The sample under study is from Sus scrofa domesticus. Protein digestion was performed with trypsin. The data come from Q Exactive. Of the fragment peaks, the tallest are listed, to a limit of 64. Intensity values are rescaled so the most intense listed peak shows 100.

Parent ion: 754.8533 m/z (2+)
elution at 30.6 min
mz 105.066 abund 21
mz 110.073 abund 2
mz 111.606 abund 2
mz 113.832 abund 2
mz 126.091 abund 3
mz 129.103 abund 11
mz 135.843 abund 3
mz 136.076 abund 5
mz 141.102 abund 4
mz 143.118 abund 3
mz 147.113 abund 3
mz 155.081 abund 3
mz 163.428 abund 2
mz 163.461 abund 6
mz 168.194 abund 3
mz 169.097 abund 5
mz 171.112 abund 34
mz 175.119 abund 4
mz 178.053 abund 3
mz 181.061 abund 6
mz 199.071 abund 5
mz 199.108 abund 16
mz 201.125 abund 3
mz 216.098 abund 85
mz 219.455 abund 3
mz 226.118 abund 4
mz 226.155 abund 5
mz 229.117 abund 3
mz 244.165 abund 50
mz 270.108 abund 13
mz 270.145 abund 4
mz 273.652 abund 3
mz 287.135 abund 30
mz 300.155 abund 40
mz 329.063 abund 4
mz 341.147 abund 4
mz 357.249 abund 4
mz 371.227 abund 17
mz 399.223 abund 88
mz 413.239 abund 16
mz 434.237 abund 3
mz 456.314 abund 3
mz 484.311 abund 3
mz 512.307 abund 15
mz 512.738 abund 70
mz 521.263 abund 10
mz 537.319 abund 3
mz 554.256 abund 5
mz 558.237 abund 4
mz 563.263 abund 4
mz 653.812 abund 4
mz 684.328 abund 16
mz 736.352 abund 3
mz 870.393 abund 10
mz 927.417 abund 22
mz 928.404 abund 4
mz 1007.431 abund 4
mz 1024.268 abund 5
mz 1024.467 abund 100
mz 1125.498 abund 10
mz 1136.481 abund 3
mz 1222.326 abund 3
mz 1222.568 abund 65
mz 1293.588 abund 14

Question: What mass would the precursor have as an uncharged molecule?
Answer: From (m/z − 1.00728) × 2 we get 1507.692 Da.

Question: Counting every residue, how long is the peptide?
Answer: 15 amino acid residues.

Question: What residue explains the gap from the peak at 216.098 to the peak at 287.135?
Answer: They sit 71.037 apart, and that matches alanine (A) (residue mass 71.037).

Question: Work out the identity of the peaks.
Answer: 175.119 y1, 434.237 y4, 521.263 y5, 684.328 y6, 870.393 y8, 927.417 y9, 1024.467 y10, 512.738 y10 2+, 1125.498 y11, 563.263 y11 2+, 1222.568 y12, 1293.588 y13, 216.098 b2, 287.135 b3, 1007.431 y10-NH3, 554.256 y11-H2O 2+, 199.071 b2-NH3, 270.108 b3-NH3, 141.102 AP-CO internal, 155.081 PG internal, 169.097 AP internal, 171.112 PT-CO internal, 199.108 PT internal, 270.145 APT internal, 341.147 PGDA internal, 136.076 imm(Y)

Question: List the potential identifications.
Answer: {"SQAPTPGDAYSTASR": "confident"}

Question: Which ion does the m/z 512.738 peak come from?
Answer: The annotation at m/z 512.738 is y10 2+, which stands for the last 10 residues (PGDAYSTASR), charge 2+.

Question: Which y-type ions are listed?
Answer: y1, y4, y5, y6, y8, y9, y10, y11, y12 and y13.

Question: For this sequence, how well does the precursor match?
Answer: The m/z should be 754.8524 in theory, so the error is +1.2 ppm.